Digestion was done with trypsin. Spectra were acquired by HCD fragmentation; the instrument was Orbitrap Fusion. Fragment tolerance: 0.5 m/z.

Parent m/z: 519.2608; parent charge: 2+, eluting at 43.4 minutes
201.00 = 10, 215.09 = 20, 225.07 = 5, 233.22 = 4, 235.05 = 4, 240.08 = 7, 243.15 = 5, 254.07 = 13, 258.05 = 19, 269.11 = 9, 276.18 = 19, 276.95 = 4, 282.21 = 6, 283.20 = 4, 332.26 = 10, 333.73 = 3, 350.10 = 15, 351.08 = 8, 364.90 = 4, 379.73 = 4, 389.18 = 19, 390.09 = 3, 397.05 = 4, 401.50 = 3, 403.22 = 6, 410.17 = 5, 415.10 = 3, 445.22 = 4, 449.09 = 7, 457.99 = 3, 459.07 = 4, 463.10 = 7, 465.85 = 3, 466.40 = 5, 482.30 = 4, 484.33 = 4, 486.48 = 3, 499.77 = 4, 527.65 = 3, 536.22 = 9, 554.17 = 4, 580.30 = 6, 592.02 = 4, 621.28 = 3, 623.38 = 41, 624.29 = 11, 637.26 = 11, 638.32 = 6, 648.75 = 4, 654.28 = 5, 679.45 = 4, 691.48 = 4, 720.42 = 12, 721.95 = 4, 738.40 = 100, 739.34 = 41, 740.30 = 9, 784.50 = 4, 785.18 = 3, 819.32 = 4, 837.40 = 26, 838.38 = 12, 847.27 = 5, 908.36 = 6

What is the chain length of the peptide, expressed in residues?
9 residues.

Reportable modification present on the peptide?
Nope.

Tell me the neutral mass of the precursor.
The m/z less the proton mass (1.00728), all multiplied by 2, is 1036.507 Da.

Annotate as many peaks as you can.
y(2)+ 276.18, y(3)+ 389.18, y(4)+ 536.22, y(4)++ 269.11, y(5)+ 623.38, y(6)+ 738.40, y(7)+ 837.40, y(8)+ 908.36, b(2)+ 201.00, b(4)+ 415.10, y(2)-H2O+ 258.05, y(6)-H2O+ 720.42, y(7)-H2O+ 819.32, b(3)-H2O+ 282.21, b(4)-H2O+ 397.05, y(3)+ isotope 390.09, y(5)+ isotope 624.29, y(6)+ isotope 739.34, y(7)+ isotope 838.38

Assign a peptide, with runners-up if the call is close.
EAVDSFIEK (99%)

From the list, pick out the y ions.
y2, y3, y4, y5, y6, y7 and y8.

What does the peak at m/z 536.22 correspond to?
The peak at m/z 536.22 comes from y(4)+, that is, the last 4 residues (FIEK), charge 1+.

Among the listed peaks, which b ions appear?
b2 and b4.